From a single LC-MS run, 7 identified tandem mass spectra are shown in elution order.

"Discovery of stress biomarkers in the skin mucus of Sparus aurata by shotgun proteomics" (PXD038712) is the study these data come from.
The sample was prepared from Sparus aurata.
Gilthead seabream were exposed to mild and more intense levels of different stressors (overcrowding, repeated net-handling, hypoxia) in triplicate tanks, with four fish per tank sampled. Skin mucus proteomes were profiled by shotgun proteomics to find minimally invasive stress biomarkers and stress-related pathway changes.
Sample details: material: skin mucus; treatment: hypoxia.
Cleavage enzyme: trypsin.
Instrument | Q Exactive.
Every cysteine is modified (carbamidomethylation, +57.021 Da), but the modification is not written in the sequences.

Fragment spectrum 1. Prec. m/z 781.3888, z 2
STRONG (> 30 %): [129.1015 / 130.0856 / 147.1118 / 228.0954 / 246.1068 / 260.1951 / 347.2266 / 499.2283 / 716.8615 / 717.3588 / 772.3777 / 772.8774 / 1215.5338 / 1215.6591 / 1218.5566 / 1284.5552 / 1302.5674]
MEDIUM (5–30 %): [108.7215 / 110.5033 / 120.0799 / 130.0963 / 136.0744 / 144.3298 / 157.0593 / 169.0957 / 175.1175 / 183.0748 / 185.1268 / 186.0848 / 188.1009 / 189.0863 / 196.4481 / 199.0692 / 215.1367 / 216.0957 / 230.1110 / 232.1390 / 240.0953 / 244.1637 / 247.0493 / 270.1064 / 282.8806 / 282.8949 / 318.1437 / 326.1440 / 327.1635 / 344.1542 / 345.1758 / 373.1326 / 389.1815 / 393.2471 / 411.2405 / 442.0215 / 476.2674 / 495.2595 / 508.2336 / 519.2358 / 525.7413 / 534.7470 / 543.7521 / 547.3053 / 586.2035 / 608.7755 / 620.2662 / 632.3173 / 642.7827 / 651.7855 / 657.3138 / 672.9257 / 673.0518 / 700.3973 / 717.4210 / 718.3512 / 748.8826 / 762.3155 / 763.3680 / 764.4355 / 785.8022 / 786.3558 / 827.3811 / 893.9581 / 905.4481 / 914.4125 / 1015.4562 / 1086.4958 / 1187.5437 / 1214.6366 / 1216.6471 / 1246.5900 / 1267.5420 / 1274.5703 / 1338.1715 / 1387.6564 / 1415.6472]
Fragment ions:
147.1118: y1
260.1951: y2
347.2266: y3
476.2674: y4
547.3053: y5
905.4481: y8
716.8615: y12^2+
657.3138: b5
786.3558: b6
914.4125: b7
1015.4562: b8
508.2336: b8^2+
1086.4958: b9
543.7521: b9^2+
1215.5338: b10
1302.5674: b11
651.7855: b11^2+
1415.6472: b12
129.1015: y1-H2O
130.0856: y1-NH3
499.2283: b8-H2O^2+
534.7470: b9-H2O^2+
1284.5552: b11-H2O
642.7827: b11-H2O^2+
215.1367: a2
1187.5437: a10
1274.5703: a11
1387.6564: a12
772.3777: prec-H2O^2+
230.1110: int. QT
717.3588: y12^2+ isotope
772.8774: prec-H2O^2+ isotope
Peptide: ELREEEQTAESIK - confident, 99%
Intensity explained: 51%; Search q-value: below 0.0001; Taxon: Sparus aurata; Observed mass: 1560.763 Da

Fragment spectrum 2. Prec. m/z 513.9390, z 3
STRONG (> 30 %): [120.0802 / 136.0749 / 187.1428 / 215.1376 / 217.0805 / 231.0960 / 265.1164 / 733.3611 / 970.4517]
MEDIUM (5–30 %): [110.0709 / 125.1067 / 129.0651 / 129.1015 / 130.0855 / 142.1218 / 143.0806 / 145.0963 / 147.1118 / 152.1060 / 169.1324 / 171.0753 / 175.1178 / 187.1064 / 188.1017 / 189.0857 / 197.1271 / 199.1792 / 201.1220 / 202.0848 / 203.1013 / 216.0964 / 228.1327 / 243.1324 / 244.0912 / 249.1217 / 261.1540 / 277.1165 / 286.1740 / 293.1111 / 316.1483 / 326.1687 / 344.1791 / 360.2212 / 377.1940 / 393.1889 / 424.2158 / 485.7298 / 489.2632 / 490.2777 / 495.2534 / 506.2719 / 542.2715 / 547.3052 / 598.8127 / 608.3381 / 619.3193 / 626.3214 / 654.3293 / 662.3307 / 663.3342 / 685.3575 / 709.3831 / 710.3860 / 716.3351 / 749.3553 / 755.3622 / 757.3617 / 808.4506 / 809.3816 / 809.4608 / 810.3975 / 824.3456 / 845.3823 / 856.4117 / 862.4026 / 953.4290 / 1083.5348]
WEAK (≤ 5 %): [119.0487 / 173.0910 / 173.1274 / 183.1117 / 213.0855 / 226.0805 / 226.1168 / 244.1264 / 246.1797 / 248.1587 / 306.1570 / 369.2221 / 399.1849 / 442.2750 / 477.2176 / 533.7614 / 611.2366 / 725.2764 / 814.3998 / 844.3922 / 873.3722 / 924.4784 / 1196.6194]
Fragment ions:
147.1118: y1
246.1797: y2
360.2212: y3
489.2632: y4
626.3214: y5
755.3622: y6
856.4117: y7
970.4517: y8
485.7298: y8^2+
1083.5348: y9
542.2715: y9^2+
1196.6194: y10
598.8127: y10^2+
663.3342: y11^2+
215.1376: b2
344.1791: b3
129.1015: y1-H2O
130.0855: y1-NH3
953.4290: y8-NH3
477.2176: y8-NH3^2+
533.7614: y9-NH3^2+
654.3293: y11-H2O^2+
197.1271: b2-H2O
326.1687: b3-H2O
187.1428: a2
110.0709: imm. H
Peptide: LTEIINTEHENVK - confident, 99%
Intensity explained: 28%; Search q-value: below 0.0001; Taxon: Sparus aurata; Observed mass: 1538.795 Da
Probable co-eluting peptide: TDVTLAYNK (2+), giving b2 217.0805, y2 261.1540, b3 316.1483, y3 424.2158, y4 495.2534, y5 608.3381, y6 709.3831, y7 808.4506

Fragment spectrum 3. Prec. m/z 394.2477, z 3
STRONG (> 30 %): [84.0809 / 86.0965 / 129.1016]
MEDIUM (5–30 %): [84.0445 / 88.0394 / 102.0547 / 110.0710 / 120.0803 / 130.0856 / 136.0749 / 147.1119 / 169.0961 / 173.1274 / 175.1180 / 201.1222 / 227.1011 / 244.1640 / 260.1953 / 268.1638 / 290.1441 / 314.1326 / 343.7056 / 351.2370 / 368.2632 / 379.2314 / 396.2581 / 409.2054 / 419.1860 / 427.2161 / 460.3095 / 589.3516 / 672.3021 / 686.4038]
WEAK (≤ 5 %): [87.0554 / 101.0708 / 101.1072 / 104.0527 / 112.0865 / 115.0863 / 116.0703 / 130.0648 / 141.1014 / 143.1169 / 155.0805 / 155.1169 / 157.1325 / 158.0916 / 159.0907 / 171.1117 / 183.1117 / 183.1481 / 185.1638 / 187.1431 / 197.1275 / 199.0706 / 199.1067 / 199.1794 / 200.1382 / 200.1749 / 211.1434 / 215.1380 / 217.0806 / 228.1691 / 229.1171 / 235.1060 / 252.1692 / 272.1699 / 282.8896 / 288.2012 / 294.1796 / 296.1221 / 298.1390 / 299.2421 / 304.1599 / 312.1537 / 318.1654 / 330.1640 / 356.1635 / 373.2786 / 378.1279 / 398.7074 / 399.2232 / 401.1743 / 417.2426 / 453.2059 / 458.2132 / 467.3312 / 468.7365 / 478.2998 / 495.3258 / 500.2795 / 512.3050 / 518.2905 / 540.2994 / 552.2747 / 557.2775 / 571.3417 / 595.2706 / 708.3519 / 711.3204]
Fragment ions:
147.1119: y1
260.1953: y2
373.2786: y3
187.1431: y3^2+
460.3095: y4
589.3516: y5
686.4038: y6
343.7056: y6^2+
228.1691: b2
396.2581: b4
495.3258: b5
129.1016: y1-H2O
130.0856: y1-NH3
571.3417: y5-H2O
211.1434: b2-NH3
379.2314: b4-NH3
478.2998: b5-NH3
101.1072: a1
200.1749: a2
368.2632: a4
467.3312: a5
268.1638: int. VPA
296.1221: int. PES-H2O
312.1537: int. ESL-H2O
314.1326: int. PES
330.1640: int. ESL
427.2161: int. PESL
540.2994: int. PESLL
84.0445: imm. E-H2O
84.0809: imm. K-NH3
86.0965: imm. L/I
102.0547: imm. E
Peptide: KVPAVPESLLK - confident, 99%
Intensity explained: 59%; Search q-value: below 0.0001; Taxon: Sparus aurata; Observed mass: 1179.721 Da

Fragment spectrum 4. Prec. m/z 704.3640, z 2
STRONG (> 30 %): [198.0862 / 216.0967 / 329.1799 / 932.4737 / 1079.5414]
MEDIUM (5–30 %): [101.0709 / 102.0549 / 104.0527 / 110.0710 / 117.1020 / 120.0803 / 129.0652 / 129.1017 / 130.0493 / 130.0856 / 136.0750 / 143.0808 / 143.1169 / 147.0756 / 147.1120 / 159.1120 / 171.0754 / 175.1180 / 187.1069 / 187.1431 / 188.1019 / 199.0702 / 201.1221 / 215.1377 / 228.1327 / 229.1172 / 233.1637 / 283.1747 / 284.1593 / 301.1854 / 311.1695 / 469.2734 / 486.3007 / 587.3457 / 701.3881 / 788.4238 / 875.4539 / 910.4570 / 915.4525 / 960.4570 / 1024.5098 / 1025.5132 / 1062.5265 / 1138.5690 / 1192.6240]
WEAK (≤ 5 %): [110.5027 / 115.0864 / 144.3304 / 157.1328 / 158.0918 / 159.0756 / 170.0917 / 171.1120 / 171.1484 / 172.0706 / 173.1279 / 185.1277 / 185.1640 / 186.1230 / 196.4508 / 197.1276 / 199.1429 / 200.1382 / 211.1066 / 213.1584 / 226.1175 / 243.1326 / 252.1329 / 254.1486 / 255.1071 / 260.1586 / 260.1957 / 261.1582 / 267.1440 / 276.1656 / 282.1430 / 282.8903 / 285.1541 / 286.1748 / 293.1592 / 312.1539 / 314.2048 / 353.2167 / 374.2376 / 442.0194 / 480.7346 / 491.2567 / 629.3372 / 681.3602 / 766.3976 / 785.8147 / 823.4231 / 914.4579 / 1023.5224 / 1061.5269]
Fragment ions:
175.1180: y1
276.1656: y2
486.3007: y4
587.3457: y5
701.3881: y6
788.4238: y7
875.4539: y8
932.4737: y9
1079.5414: y10
1192.6240: y11
216.0967: b2
329.1799: b3
158.0918: y1-NH3
469.2734: y4-NH3
914.4579: y9-H2O
915.4525: y9-NH3
1061.5269: y10-H2O
198.0862: b2-H2O
199.0702: b2-NH3
311.1695: b3-H2O
312.1539: b3-NH3
188.1019: a2
301.1854: a3
187.1431: int. TL-CO
197.1276: int. TL-H2O
215.1377: int. TL
233.1637: int. LF-CO
261.1582: int. LF
120.0803: imm. F
Peptide: NTLFGSSNTPLTR - confident, 99%
Intensity explained: 60%; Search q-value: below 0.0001; Taxon: Sparus aurata; Observed mass: 1406.713 Da

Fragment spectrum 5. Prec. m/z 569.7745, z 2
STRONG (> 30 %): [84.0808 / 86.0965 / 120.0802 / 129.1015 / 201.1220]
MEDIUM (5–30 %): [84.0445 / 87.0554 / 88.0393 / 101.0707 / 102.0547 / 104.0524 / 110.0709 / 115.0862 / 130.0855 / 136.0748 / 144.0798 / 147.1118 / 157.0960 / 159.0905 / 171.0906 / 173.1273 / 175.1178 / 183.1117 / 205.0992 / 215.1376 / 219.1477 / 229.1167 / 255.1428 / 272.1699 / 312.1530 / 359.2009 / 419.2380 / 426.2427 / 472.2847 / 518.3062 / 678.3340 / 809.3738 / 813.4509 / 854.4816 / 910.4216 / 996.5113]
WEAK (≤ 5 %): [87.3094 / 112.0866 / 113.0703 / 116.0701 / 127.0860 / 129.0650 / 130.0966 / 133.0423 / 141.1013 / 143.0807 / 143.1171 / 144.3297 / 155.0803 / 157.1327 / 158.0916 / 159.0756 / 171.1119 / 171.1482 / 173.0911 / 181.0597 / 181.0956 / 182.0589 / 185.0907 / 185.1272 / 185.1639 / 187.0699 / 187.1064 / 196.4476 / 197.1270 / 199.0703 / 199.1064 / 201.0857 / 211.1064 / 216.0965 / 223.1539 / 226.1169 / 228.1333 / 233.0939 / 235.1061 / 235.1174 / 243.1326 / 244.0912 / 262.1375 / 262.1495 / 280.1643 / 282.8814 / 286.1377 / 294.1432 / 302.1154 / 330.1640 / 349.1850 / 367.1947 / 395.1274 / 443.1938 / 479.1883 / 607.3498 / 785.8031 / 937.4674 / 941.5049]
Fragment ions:
175.1178: y1
272.1699: y2
419.2380: y3
518.3062: y4
678.3340: y5
809.3738: y6
910.4216: y7
229.1167: b2
330.1640: b3
158.0916: y1-NH3
255.1428: y2-NH3
211.1064: b2-H2O
312.1530: b3-H2O
443.1938: b4-H2O
102.0547: a1
201.1220: a2
84.0445: imm. E-H2O
104.0524: imm. M
112.0866: imm. R-NH3
120.0802: imm. F
133.0423: imm. C(cam)
Peptide: EVTMCVFPR - confident, 99%
Intensity explained: 31%; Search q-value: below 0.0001; Taxon: Sparus aurata; Observed mass: 1137.534 Da

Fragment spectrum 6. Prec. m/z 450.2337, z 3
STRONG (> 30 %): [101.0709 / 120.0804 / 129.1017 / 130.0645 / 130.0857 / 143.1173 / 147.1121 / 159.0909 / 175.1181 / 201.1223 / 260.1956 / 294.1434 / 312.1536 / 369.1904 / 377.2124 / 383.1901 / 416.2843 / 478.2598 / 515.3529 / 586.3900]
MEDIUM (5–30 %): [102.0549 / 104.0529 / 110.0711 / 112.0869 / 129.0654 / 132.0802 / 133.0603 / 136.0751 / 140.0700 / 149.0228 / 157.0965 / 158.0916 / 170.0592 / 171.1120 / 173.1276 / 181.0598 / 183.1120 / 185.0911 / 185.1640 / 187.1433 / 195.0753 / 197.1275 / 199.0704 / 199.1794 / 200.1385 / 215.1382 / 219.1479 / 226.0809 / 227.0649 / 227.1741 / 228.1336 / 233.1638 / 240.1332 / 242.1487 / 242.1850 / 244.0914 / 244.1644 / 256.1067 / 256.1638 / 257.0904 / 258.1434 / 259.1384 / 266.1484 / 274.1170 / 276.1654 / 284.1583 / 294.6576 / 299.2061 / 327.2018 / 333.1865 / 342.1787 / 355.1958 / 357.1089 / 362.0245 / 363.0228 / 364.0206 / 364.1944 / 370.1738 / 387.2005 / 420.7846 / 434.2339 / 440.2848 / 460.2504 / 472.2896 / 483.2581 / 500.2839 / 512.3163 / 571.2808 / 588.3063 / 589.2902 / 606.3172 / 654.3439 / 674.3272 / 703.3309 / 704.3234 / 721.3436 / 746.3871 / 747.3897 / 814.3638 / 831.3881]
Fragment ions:
175.1181: y1
276.1654: y2
377.2124: y3
478.2598: y4
606.3172: y5
721.3436: y6
274.1170: b2
387.2005: b3
500.2839: b4
158.0916: y1-NH3
259.1384: y2-NH3
460.2504: y4-H2O
588.3063: y5-H2O
589.2902: y5-NH3
294.6576: y5-H2O^2+
703.3309: y6-H2O
704.3234: y6-NH3
831.3881: y7-H2O
256.1067: b2-H2O
369.1904: b3-H2O
472.2896: a4
101.0709: imm. Q
112.0869: imm. R-NH3
159.0909: imm. W
Peptide: WSLLQDQTTTR - confident, 99%
Intensity explained: 32%; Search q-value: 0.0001; Observed mass: 1347.679 Da

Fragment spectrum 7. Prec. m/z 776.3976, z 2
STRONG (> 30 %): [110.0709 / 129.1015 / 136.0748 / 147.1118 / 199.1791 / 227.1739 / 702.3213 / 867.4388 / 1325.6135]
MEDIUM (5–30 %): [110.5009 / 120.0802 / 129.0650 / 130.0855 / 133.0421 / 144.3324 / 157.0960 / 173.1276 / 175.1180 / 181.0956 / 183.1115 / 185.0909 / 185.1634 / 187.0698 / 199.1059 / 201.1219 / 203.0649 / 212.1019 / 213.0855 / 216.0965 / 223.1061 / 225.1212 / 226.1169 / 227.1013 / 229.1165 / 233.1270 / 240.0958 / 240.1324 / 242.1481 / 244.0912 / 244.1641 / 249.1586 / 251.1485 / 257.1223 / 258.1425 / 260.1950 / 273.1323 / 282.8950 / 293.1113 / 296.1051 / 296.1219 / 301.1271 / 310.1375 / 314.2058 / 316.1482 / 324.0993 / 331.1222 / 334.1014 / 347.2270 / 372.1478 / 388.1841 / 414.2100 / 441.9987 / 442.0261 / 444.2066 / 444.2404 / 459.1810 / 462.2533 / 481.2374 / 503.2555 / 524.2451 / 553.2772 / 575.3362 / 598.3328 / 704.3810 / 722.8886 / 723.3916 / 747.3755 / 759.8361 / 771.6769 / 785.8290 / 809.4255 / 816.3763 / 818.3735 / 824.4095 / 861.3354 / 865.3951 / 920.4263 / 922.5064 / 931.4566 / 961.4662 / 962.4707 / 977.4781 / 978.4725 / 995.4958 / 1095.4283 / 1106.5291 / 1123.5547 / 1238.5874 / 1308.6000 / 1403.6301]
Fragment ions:
147.1118: y1
260.1950: y2
347.2270: y3
462.2533: y4
575.3362: y5
704.3810: y6
867.4388: y7
995.4958: y8
1123.5547: y9
1238.5874: y10
1325.6135: y11
227.1739: b2
314.2058: b3
129.1015: y1-H2O
130.0855: y1-NH3
444.2404: y4-H2O
978.4725: y8-NH3
1106.5291: y9-NH3
553.2772: y9-H2O^2+
199.1791: a2
173.1276: int. LS-CO
183.1115: int. LS-H2O
201.1219: int. LS
203.0649: int. SD
216.0965: int. DQ-CO
229.1165: int. ID
244.0912: int. DQ
257.1223: int. QQ
293.1113: int. YE
316.1482: int. LSD
331.1222: int. SDQ
372.1478: int. DQQ
444.2066: int. LSDQ
459.1810: int. SDQQ
136.0748: imm. Y
Peptide: ILSDQQYEIDSLK - confident, 99%
Intensity explained: 55%; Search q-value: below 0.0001; Taxon: Sparus aurata; Observed mass: 1550.781 Da